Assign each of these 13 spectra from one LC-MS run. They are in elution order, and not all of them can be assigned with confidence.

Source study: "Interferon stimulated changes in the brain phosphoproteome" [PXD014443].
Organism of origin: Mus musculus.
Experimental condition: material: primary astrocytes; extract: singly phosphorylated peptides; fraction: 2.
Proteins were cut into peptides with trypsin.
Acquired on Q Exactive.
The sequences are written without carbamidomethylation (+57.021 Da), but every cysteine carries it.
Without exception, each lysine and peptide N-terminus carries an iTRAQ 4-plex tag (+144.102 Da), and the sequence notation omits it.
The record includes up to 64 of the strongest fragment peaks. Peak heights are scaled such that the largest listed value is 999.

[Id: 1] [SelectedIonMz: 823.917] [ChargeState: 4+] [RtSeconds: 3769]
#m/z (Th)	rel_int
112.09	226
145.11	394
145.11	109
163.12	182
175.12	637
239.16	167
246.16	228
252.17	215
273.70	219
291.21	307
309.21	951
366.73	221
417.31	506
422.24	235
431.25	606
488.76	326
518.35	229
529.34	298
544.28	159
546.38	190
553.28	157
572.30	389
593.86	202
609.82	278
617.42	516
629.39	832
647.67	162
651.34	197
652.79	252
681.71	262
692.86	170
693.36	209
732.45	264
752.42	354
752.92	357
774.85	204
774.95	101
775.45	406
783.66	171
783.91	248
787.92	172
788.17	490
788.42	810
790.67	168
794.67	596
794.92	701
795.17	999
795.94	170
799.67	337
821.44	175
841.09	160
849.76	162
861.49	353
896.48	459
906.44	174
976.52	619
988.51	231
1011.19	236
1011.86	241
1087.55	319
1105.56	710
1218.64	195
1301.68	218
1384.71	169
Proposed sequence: KPDGVKESTESSNTT[Phospho]IEDEDVKAR picked at isotope +1
Chance of being right: 95%
Modified residues: phosphorylation on T15
Molecular formula: C123[13C]12H228N35[15N]4O53P
Theoretical neutral mass: 3290.6366 Da
Backbone bonds with an ion: 16 of 23
Protein's organism: Mus musculus
Order taken from the database: P2-D3, G4-K6, S8-E10, S12-N13, T14-T15
Explained peaks: 112.09 -> immonium R-17; 145.11 -> intact tag; 175.12 -> y1; 246.16 -> y2; 309.21 -> y4^2; 366.73 -> y5^2; 417.31 -> b1; 422.24 -> y6-18^2; 431.25 -> y6^2; 488.76 -> y7^2; 518.35 -> y3; 529.34 -> b6^2; 544.28 -> y8-18^2; 553.28 -> y8^2; 593.86 -> b7^2; 609.82 -> y9^2; 617.42 -> y4; 629.39 -> b3; 651.34 -> y10-98^2; 732.45 -> y5; 752.42 -> b10^2; 752.92 -> b10^2 isotope; 795.94 -> b11^2; 861.49 -> y6; 896.48 -> b13^2; 976.52 -> y7; 988.51 -> b15-98^2; 1087.55 -> y8-18; 1105.56 -> y8; 1218.64 -> y9; 1301.68 -> y10-98

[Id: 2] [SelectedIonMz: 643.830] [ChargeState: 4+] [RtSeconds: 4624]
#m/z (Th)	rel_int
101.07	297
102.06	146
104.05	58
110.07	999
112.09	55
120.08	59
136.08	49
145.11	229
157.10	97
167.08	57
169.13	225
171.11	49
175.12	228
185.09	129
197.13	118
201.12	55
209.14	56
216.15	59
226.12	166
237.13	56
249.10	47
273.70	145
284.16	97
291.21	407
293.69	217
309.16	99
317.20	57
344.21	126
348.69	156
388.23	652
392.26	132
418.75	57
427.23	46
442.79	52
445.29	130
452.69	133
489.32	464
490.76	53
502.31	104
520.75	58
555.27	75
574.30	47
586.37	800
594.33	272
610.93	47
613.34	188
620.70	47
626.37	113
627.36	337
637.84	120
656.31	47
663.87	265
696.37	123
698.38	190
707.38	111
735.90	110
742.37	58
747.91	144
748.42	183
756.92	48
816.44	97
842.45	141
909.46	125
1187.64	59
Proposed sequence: ATAPQTQHVS[Phospho]PMRQVEPPTK picked at isotope +1
Chance of being right: 95%
Modified residues: phosphorylation on S10
Molecular formula: C102[13C]6H180N31[15N]2O35PS
Theoretical neutral mass: 2570.2920 Da
Backbone bonds with an ion: 10 of 19
Protein's organism: Mus musculus
Order taken from the database: P4-Q5, T6-Q7, H8-S10, P11-E16
Explained peaks: 101.07 -> immonium Q; 102.06 -> immonium E; 104.05 -> immonium M; 110.07 -> immonium H; 112.09 -> immonium R-17; 145.11 -> intact tag; 209.14 -> internal-HV-28; 216.15 -> b1; 226.12 -> internal-PQ; 237.13 -> internal-HV; 291.21 -> y1; 293.69 -> y4^2; 317.20 -> b2; 388.23 -> b3; 392.26 -> y2; 489.32 -> y3; 574.30 -> b10-98^2; 586.37 -> y4; 613.34 -> b5; 663.87 -> y10^2; 696.37 -> b6-18; 698.38 -> y5-17; 747.91 -> y12-98^2; 748.42 -> y12-98^2 isotope; 816.44 -> y13-98^2; 842.45 -> b7

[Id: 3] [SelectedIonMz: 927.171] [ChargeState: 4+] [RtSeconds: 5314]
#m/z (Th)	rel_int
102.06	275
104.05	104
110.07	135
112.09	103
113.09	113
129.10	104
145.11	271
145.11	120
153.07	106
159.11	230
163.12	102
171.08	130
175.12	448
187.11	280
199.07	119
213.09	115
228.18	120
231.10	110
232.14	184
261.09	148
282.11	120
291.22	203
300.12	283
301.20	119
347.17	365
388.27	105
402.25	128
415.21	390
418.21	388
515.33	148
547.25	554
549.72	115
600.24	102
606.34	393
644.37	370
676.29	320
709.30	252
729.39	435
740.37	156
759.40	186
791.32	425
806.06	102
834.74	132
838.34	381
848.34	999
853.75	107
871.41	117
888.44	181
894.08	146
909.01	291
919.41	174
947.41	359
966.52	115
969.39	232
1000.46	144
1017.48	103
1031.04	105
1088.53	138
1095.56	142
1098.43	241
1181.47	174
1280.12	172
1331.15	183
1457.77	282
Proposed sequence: SDAEEDGVTGS[Phospho]QDEEDSKPKAEEDEILNR picked at isotope +1
Chance of being right: 90%
Other contenders: SDAEEDGVT[Phospho]GSQDEEDSKPKAEEDEILNR picked at isotope +1 (confidence 5%)
Localization is not certain.
Modified residues: phosphorylation on S11
Molecular formula: C139[13C]9H239N39[15N]3O66P
Theoretical neutral mass: 3703.6587 Da
Backbone bonds with an ion: 21 of 28
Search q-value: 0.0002
Protein's organism: Mus musculus
Order taken from the database: T9-D13, S17-K18, P19-K20, L27-N28
Explained peaks for the first candidate: 102.06 -> immonium E; 112.09 -> immonium R-17; 145.11 -> intact tag; 175.12 -> y1; 232.14 -> b1; 347.17 -> b2; 402.25 -> y3; 418.21 -> b3; 515.33 -> y4; 547.25 -> b4; 606.34 -> y13^3; 644.37 -> y5; 676.29 -> b5; 729.39 -> y11^2; 759.40 -> y6; 791.32 -> b6; 848.34 -> b7; 871.41 -> y7-17; 888.44 -> y7; 909.01 -> y13^2; 919.41 -> a8; 947.41 -> b8; 966.52 -> y14^2; 1000.46 -> y8-17; 1017.48 -> y8; 1031.04 -> y15^2; 1088.53 -> y9; 1095.56 -> y16^2; 1280.12 -> y20-98^2; 1457.77 -> y11

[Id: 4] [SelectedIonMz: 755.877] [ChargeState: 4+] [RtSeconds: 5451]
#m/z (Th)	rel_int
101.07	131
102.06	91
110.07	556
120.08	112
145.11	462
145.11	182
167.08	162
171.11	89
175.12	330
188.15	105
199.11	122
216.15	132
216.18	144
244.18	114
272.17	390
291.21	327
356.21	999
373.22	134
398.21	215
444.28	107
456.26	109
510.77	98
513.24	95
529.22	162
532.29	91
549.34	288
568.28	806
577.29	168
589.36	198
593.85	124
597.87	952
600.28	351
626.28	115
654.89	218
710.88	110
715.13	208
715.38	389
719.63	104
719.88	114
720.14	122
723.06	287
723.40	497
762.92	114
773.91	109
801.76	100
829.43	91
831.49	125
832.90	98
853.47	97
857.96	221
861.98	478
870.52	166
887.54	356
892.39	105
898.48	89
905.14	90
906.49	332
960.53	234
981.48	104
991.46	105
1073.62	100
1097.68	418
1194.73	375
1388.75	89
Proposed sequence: VEM[Oxidation]PRQNS[Phospho]DPTSENPPLPTRIEK picked at isotope +1
Chance of being right: 90%
Modified residues: oxidation on M3 and phosphorylation on S8
Molecular formula: C119[13C]6H208N35[15N]2O45PS
Theoretical neutral mass: 3018.4725 Da
Backbone bonds with an ion: 9 of 22
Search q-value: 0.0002
Protein's organism: Mus musculus
Order taken from the database: M3-D9, P10-T11, S12-E13, P16-L17, P18-E22
Explained peaks: 101.07 -> immonium Q; 102.06 -> immonium E; 145.11 -> intact tag; 216.18 -> a1; 244.18 -> b1; 291.21 -> y1; 373.22 -> b2; 444.28 -> y6^2; 456.26 -> b3-64; 529.22 -> internal-PTSEN; 549.34 -> y8^2; 589.36 -> y9-17^2; 597.87 -> y9^2; 600.28 -> b9-98^2; 626.28 -> internal-PTSENP; 654.89 -> y10^2; 762.92 -> y12^2; 853.47 -> y14-17^2; 861.98 -> y14^2; 870.52 -> y6-17; 887.54 -> y6; 1097.68 -> y8; 1194.73 -> y9

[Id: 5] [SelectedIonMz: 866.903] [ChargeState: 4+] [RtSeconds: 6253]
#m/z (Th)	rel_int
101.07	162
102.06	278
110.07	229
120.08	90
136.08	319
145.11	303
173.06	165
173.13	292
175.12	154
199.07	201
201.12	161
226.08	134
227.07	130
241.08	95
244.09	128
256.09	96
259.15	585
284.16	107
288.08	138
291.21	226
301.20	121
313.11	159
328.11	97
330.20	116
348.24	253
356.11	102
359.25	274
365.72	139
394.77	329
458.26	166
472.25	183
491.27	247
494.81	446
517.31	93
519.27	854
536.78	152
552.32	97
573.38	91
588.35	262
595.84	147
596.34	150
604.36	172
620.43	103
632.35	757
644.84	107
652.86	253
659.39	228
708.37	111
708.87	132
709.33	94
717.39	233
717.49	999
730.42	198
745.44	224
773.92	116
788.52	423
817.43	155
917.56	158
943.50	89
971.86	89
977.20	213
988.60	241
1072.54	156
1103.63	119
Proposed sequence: NPYLLS[Phospho]EEEDGDGDASIENSDAEAPKGK picked at isotope +2
Chance of being right: 99%
Modified residues: phosphorylation on S6
Molecular formula: C134[13C]9H225N35[15N]3O59P
Theoretical neutral mass: 3461.5725 Da
Backbone bonds with an ion: 16 of 27
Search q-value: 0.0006
Protein's organism: Mus musculus
Order taken from the database: P2-Y3, S6-A15, I17-E18
Explained peaks: 102.06 -> immonium E; 136.08 -> immonium Y; 145.11 -> intact tag; 173.06 -> internal-DG; 173.13 -> internal-SI-28; 201.12 -> internal-SI; 226.08 -> internal-EN-18; 244.09 -> internal-EN; 259.15 -> b1; 288.08 -> internal-DGD; 291.21 -> y1; 348.24 -> y2; 359.25 -> y4^2; 394.77 -> y5^2; 491.27 -> a3; 494.81 -> y7^2; 519.27 -> b3; 552.32 -> y8^2; 595.84 -> y9^2; 596.34 -> y9^2 isotope; 604.36 -> a4; 620.43 -> y3; 632.35 -> b4; 652.86 -> y10^2; 708.37 -> y11-18^2; 708.87 -> y11-17^2; 717.49 -> y4; 745.44 -> b5; 773.92 -> y12^2; 788.52 -> y5; 817.43 -> y13^2; 917.56 -> y6; 943.50 -> b7-98; 988.60 -> y7; 1072.54 -> b8-98; 1103.63 -> y8

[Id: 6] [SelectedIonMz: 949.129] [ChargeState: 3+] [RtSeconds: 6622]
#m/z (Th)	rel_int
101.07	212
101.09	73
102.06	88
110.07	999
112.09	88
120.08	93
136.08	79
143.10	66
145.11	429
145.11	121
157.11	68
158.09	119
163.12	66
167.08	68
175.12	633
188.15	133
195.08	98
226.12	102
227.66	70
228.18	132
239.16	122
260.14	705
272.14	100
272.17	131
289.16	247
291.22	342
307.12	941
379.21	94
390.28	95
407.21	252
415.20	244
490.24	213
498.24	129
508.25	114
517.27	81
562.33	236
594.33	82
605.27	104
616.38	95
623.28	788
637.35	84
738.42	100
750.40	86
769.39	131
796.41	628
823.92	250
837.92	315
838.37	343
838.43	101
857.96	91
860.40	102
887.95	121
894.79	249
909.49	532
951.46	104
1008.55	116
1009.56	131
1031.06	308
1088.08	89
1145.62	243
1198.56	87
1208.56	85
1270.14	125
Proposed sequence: DFTDSQLQEGKHVIGLQM[Oxidation]GS[Phospho]NR picked at isotope +1
Chance of being right: 99%
Modified residues: oxidation on M18 and phosphorylation on S20
Molecular formula: C111[13C]6H191N34[15N]2O42PS
Theoretical neutral mass: 2843.3517 Da
Backbone bonds with an ion: 11 of 21
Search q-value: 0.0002
Protein's organism: Mus musculus
Order taken from the database: S5-Q6, Q8-E9, G10-K11, V13-S20
Explained peaks: 101.07 -> immonium Q; 102.06 -> immonium E; 110.07 -> immonium H; 112.09 -> immonium R-17; 120.08 -> immonium F; 145.11 -> intact tag; 157.11 -> y1-18; 158.09 -> y1-17; 175.12 -> y1; 260.14 -> b1; 272.14 -> y2-17; 289.16 -> y2; 379.21 -> a2; 407.21 -> b2; 415.20 -> y4-98; 490.24 -> b3-18; 508.25 -> b3; 605.27 -> b4-18; 623.28 -> b4; 769.39 -> b11^2; 837.92 -> b12^2; 838.37 -> b6; 860.40 -> y8-98; 951.46 -> b7; 1208.56 -> b9

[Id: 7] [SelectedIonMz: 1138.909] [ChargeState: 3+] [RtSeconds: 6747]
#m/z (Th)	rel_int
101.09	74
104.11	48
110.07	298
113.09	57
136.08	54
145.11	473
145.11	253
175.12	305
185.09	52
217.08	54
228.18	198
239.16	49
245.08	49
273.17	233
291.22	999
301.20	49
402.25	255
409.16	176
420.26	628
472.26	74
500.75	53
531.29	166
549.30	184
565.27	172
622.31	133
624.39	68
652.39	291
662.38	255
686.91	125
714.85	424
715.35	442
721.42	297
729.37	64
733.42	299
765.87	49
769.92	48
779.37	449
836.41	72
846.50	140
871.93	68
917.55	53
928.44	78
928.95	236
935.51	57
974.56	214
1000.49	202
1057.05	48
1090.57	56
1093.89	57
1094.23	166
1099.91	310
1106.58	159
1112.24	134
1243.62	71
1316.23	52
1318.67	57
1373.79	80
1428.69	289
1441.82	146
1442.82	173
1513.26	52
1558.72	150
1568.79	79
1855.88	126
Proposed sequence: QAQQERDELADEIANSS[Phospho]GKGALALEEK picked at isotope +2
Chance of being right: 70%
Other contenders: QAQQERDELADEIANS[Phospho]SGKGALALEEK picked at isotope +2 (confidence 25%)
Localization is not certain.
Protein's organism: Mus musculus
Explained peaks for the first candidate: 145.11 -> intact tag; 217.08 -> internal-DE-28; 245.08 -> internal-DE; 273.17 -> b1; 291.22 -> y1; 402.25 -> y2-18; 420.26 -> y2; 472.26 -> b3; 500.75 -> b7^2; 531.29 -> y3-18; 549.30 -> y3; 565.27 -> b8^2; 652.39 -> y10^2; 662.38 -> y4; 686.91 -> y11-98^2; 714.85 -> b11^2; 715.35 -> b11^2 isotope; 729.37 -> b5; 733.42 -> y5; 779.37 -> b12^2; 846.50 -> y6; 917.55 -> y7; 928.44 -> b15^2; 928.95 -> b15^2 isotope; 974.56 -> y8; 1000.49 -> b7; 1428.69 -> b11; 1855.88 -> b15

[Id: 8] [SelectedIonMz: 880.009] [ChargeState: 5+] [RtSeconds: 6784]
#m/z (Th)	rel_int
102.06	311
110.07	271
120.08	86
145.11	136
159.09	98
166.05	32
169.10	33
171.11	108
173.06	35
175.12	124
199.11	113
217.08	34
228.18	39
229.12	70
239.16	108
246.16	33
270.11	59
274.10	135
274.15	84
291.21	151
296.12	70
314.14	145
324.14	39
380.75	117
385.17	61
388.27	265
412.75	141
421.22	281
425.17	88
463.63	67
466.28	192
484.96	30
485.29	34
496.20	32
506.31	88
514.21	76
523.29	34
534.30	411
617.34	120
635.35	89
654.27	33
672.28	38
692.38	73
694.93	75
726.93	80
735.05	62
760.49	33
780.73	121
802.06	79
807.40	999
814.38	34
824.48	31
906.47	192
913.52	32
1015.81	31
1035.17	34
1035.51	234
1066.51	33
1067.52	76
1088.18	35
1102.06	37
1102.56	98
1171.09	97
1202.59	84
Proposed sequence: EFITGDVEPTDAESAWHS[Phospho]ENEEEDKLAGDM[Oxidation]KNK picked at isotope +2
Chance of being right: 60%
Other contenders: EFITGDVEPTDAES[Phospho]AWHSENEEEDKLAGDM[Oxidation]KNK picked at isotope +2 (confidence 15%); EFITGDVEPT[Phospho]DAESAWHSENEEEDKLAGDM[Oxidation]KNK picked at isotope +2 (confidence 10%); anything else (confidence 15%)
Localization is not certain.
Protein's organism: Mus musculus
Explained peaks for the first candidate: 102.06 -> immonium E; 110.07 -> immonium H; 120.08 -> immonium F; 145.11 -> intact tag; 159.09 -> immonium W; 171.11 -> internal-PT-28; 173.06 -> internal-GD; 199.11 -> internal-PT; 217.08 -> internal-TD; 229.12 -> internal-VE; 246.16 -> a1; 274.10 -> internal-TGD; 274.15 -> b1; 291.21 -> y1; 296.12 -> internal-PTD-18; 314.14 -> internal-PTD; 324.14 -> internal-WH; 380.75 -> y4-64^2; 385.17 -> internal-PTDA; 412.75 -> y4^2; 421.22 -> b2; 484.96 -> y9^3; 485.29 -> y9^3 isotope; 506.31 -> a3; 514.21 -> internal-PTDAE; 523.29 -> y10^3; 534.30 -> b3; 617.34 -> b4-18; 635.35 -> b4; 692.38 -> b5; 694.93 -> y9-64^2; 726.93 -> y9^2; 760.49 -> y4-64; 807.40 -> b6; 824.48 -> y4; 906.47 -> b7; 1035.51 -> b8; 1202.59 -> y17-98^2

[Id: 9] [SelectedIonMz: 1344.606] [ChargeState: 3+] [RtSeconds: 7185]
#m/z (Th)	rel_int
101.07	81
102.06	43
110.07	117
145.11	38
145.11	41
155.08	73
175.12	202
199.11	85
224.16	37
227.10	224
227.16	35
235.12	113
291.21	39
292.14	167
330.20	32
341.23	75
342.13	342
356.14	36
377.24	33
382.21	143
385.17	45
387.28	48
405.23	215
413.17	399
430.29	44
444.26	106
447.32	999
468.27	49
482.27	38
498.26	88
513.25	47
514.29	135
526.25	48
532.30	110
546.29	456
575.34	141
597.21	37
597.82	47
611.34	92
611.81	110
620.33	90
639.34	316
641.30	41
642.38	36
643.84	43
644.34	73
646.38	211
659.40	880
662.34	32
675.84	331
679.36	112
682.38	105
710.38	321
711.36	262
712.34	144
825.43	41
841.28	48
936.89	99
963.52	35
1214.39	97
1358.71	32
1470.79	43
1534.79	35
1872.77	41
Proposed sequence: M[Oxidation]LPHAPGVQMQAIPEDAIPEES[Phospho]GDEDEEDPDKR picked at isotope +2
Chance of being right: 90%
Modified residues: oxidation on M1 and phosphorylation on S22
Molecular formula: C160[13C]6H262N43[15N]2O65PS2
Theoretical neutral mass: 4028.7900 Da
Backbone bonds with an ion: 13 of 32
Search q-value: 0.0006
Protein's organism: Mus musculus
Order taken from the database: P3-H4, P6-V8, P14-D29, P30-D31
Explained peaks: 101.07 -> immonium Q; 102.06 -> immonium E; 110.07 -> immonium H; 145.11 -> intact tag; 155.08 -> internal-PG; 175.12 -> y1; 199.11 -> internal-PE-28; 224.16 -> y2^2; 227.10 -> internal-PE; 235.12 -> internal-PH; 292.14 -> b1; 330.20 -> y4^2; 341.23 -> b2-64; 342.13 -> internal-PED; 356.14 -> internal-PEE; 377.24 -> a2; 382.21 -> internal-PGVQ; 405.23 -> b2; 413.17 -> internal-PEDA; 430.29 -> y2-17; 447.32 -> y2; 482.27 -> b8^2; 513.25 -> internal-PGVQM; 526.25 -> internal-PEDAI; 546.29 -> b9^2; 575.34 -> b4-64; 611.34 -> a4; 611.81 -> b10^2; 639.34 -> b4; 641.30 -> internal-PGVQMQ; 642.38 -> y4-17; 646.38 -> b5-64; 659.40 -> y4; 675.84 -> b11^2; 682.38 -> a5; 710.38 -> b5; 711.36 -> b12^2; 936.89 -> y15-98^2; 963.52 -> b8; 1470.79 -> b13-64; 1534.79 -> b13; 1872.77 -> y15-98

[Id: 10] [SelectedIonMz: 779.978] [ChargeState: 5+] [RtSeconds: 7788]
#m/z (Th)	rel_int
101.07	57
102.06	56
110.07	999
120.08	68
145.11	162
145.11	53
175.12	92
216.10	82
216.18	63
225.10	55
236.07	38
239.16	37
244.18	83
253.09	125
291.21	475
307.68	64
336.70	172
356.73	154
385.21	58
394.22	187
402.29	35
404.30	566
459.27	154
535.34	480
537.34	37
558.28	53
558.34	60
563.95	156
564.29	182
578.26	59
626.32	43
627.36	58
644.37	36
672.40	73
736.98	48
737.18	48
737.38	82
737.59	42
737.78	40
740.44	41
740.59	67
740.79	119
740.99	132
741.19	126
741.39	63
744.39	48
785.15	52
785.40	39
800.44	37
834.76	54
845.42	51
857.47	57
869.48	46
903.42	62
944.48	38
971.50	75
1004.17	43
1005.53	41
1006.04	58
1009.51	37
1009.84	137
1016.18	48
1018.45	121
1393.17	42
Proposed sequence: VSQVS[Phospho]LESLEKENVQS[Phospho]PRYLEEDDHMIK picked at isotope +1
Chance of being right: 90%
Modified residues: phosphorylation on S5 and phosphorylation on S16
Molecular formula: C153[13C]9H266N41[15N]3O60P2S
Theoretical neutral mass: 3893.8525 Da
Backbone bonds with an ion: 9 of 27
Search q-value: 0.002
Protein's organism: Mus musculus
Order taken from the database: S2-Q3, S5-S16, P17-D23
Explained peaks: 101.07 -> immonium Q; 102.06 -> immonium E; 110.07 -> immonium H; 145.11 -> intact tag; 216.10 -> internal-SQ; 216.18 -> a1; 225.10 -> internal-DH-28; 244.18 -> b1; 253.09 -> internal-DH; 291.21 -> y1; 336.70 -> y4^2; 385.21 -> y5-18^2; 394.22 -> y5^2; 404.30 -> y2; 459.27 -> b3; 535.34 -> y3; 558.34 -> b4; 563.95 -> y12^3; 564.29 -> y12^3 isotope; 627.36 -> b5-98; 644.37 -> internal-LEKE; 672.40 -> y4; 740.44 -> b6-98; 800.44 -> b12-98^2; 845.42 -> y12^2; 857.47 -> b13-98^2; 869.48 -> b7-98

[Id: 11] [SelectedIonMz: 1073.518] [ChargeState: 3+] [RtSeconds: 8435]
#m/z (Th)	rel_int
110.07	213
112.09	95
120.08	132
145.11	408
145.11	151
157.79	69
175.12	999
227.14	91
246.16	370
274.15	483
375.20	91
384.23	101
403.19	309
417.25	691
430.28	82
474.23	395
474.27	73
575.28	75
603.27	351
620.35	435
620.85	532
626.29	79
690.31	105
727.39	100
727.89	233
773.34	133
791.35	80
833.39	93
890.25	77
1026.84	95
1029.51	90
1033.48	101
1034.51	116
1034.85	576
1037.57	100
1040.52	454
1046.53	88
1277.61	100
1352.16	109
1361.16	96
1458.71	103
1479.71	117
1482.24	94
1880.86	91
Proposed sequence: EEAESTLQSFRQDVDNAS[Phospho]LARLDLER picked at isotope +2
Chance of being right: 60%
Other contenders: EEAESTLQ[Deamidated]SFRQDVDNAS[Phospho]LARLDLER picked at isotope +1 (confidence 25%); anything else (confidence 15%)
The extra dalton could be deamidation or an isotope peak.
Protein's organism: Mus musculus
Explained peaks for the first candidate: 112.09 -> immonium R-17; 120.08 -> immonium F; 145.11 -> intact tag; 175.12 -> y1; 246.16 -> a1; 274.15 -> b1; 375.20 -> a2; 403.19 -> b2; 417.25 -> y3; 474.23 -> b3; 575.28 -> a4; 603.27 -> b4; 620.35 -> y11-98^2; 620.85 -> y11-98^2 isotope; 690.31 -> b5; 727.39 -> y13-98^2; 727.89 -> y13-98^2 isotope; 773.34 -> b6-18; 791.35 -> b6; 833.39 -> b13^2

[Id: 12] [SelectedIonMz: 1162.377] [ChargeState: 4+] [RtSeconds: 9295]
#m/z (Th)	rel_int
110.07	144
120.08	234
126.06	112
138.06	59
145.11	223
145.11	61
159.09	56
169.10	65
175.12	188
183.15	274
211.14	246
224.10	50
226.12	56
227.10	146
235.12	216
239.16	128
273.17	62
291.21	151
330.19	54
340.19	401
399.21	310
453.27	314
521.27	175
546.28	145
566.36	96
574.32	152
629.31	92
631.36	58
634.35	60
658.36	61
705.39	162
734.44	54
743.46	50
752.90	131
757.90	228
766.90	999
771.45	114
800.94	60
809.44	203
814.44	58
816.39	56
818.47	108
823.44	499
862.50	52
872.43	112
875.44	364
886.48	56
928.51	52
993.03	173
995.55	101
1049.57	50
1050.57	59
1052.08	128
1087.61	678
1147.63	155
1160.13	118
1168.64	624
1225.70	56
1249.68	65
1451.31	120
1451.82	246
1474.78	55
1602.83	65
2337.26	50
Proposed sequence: QGS[Phospho]FTIDKPSSNIPIELIPHINKQNSSVPTALALTSASR picked at isotope +2
Chance of being right: 50%
Other contenders: QGS[Phospho]FTIDKPSSNIPIELIPHIN[Deamidated]KQNSSVPTALALTSASR picked at isotope +1 (confidence 40%); QGS[Phospho]FTIDKPSSNIPIELIPHINKQ[Deamidated]NSSVPTALALTSASR picked at isotope +1 (confidence 5%)
The extra dalton could be deamidation or an isotope peak.
Protein's organism: Mus musculus
Explained peaks for the first candidate: 110.07 -> immonium H; 120.08 -> immonium F; 145.11 -> intact tag; 175.12 -> y1; 183.15 -> internal-IP-28; 211.14 -> internal-IP; 235.12 -> internal-PH; 273.17 -> b1; 330.19 -> b2; 340.19 -> internal-PIE; 399.21 -> b3-98; 453.27 -> internal-IPIE; 521.27 -> y5; 546.28 -> b4-98; 566.36 -> internal-PIELI; 574.32 -> b8-98^2; 634.35 -> y6; 705.39 -> y7; 734.44 -> internal-PHINK; 766.90 -> b12-98^2; 818.47 -> y8; 823.44 -> b13-98^2; 862.50 -> internal-PHINKQ; 872.43 -> b13^2; 875.44 -> b7-98; 928.51 -> b15-98^2; 993.03 -> b16-98^2; 1049.57 -> b17-98^2; 1087.61 -> y11; 1147.63 -> b8-98; 1160.13 -> y21-17^2; 1168.64 -> y21^2; 1451.31 -> y26^2; 1451.82 -> y26^2 isotope; 1474.78 -> y15; 1602.83 -> y16

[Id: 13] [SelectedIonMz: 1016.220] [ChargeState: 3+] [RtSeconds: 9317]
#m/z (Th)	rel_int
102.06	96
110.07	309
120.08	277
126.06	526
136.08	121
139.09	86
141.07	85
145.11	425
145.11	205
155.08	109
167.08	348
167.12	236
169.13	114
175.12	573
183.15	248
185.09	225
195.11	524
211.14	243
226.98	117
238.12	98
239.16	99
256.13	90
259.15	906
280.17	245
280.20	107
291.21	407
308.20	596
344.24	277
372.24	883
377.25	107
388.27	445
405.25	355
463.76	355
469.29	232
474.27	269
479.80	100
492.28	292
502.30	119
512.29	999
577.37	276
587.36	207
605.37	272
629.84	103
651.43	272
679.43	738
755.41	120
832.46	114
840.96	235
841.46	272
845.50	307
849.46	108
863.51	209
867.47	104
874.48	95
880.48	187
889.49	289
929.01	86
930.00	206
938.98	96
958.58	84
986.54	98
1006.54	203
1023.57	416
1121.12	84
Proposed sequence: NLPPLPSLPPPPPPLPSS[Phospho]PPPTSVNRR picked at isotope +1
Chance of being right: 85%
Other contenders: anything else (confidence 15%)
Modified residues: phosphorylation on S18
Molecular formula: C134[13C]3H222N36[15N]O39P
Theoretical neutral mass: 3044.6334 Da
Backbone bonds with an ion: 8 of 26
Protein's organism: Mus musculus
Order taken from the database: P4-L5, P6-S7, L8-S18, P20-R26
Explained peaks: 145.11 -> intact tag; 175.12 -> y1; 259.15 -> b1; 308.20 -> internal-LPP; 344.24 -> a2; 372.24 -> b2; 405.25 -> internal-PPLP; 463.76 -> y8^2; 469.29 -> b3; 492.28 -> internal-PPLPS; 502.30 -> internal-PPPPL; 512.29 -> y9^2; 605.37 -> internal-PPLPSL; 651.43 -> a5; 679.43 -> b5; 840.96 -> y16-98^2; 841.46 -> y16-98^2 isotope; 845.50 -> b7-18; 863.51 -> b7; 889.49 -> y17-98^2; 958.58 -> b8-18; 986.54 -> y19-98^2; 1006.54 -> y9-17; 1023.57 -> y9